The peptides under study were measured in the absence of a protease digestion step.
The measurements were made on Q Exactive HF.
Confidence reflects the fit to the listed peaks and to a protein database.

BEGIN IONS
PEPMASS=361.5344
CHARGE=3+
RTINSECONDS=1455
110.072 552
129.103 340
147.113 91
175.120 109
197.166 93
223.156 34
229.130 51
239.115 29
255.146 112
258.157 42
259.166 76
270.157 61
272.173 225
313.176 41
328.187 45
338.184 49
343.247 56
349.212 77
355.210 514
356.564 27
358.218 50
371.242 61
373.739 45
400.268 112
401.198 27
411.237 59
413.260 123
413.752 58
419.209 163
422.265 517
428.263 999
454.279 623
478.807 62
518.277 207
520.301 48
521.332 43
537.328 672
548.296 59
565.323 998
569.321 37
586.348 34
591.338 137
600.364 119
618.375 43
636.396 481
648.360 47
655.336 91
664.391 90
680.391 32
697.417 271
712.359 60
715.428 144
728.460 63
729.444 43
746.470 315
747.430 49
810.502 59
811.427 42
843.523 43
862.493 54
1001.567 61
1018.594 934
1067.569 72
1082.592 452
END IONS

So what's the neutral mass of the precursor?
Subtract 1.00728 from the m/z and multiply the result by 3: 1081.581 Da.

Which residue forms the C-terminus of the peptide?
Arginine (R)

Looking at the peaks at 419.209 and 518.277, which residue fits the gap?
The interval measures 99.068 and matches valine (V), residue mass 99.068.

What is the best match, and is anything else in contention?
RTLGHVM(ox)PR
Match confidence: 99%

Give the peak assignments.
{"110.072": "imm. H", "175.120": "y1+", "255.146": "y2-NH3+", "258.157": "b2+", "272.173": "y2+", "343.247": "a3+", "355.210": "y3-CH4SO+", "371.242": "b3+", "400.268": "a4+", "401.198": "y3-H2O+", "411.237": "b4-NH3+", "419.209": "y3+", "428.263": "b4+", "454.279": "y4-CH4SO+", "518.277": "y4+", "537.328": "a5+", "548.296": "b5-NH3+", "565.323": "b5+", "591.338": "y5-CH4SO+", "636.396": "a6+", "648.360": "y6-CH4SO+", "655.336": "y5+", "664.391": "b6+", "712.359": "y6+", "747.430": "b7-CH4SO+", "811.427": "b7+", "862.493": "y8-CH4SO+", "1082.592": "precursor+"}

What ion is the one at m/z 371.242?
The annotation at m/z 371.242 is b3+, which stands for the first 3 residues (RTL), charge 1+.

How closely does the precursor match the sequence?
Calculated m/z 361.5344 implies an error of -0.1 ppm.

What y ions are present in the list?
y1, y2, y3, y4, y5 and y6.

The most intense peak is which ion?
mz=428.263; ion=b4+; description=the first 4 residues (RTLG), charge 1+